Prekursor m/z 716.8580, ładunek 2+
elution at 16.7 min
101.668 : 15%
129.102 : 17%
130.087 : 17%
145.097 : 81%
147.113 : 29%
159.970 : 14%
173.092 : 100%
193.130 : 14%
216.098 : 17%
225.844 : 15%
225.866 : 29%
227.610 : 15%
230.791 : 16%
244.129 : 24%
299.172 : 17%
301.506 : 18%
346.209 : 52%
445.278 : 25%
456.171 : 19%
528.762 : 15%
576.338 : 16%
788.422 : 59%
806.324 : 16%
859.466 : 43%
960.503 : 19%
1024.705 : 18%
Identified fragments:
- y1-H2O, 129.102
- y1-NH3, 130.087
- a2, 145.097
- y1, 147.113
- b2, 173.092
- internal-NT, 216.098
- b3, 244.129
- internal-QVA, 299.172
- y3, 346.209
- y4, 445.278
- b5-NH3, 456.171
- y7, 788.422
- y8, 859.466
Likeliest peptide: TAADNTASQQVAQK [high]
Chemical formula: C57H97N19O24 | Precursor error: +4.2 ppm | Intensity explained: 69% | Bonds covered: 7 of 13 | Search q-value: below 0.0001 | Organism: Streptomyces peucetius | Precursor neutral mass: 1431.701 Da | Order taken from the database: T1-A2, D4-T6, S8-Q10, A12-Q13

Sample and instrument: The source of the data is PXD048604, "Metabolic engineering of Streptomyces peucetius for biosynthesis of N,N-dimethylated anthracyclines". Sample: Streptomyces peucetius subsp. caesius. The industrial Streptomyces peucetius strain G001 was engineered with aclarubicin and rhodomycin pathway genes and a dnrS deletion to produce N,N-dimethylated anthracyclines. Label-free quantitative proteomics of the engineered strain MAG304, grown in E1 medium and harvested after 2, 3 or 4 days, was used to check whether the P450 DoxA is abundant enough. The proteins underwent trypsin digestion. Note that the data were acquired on Q Exactive HF with HCD fragmentation.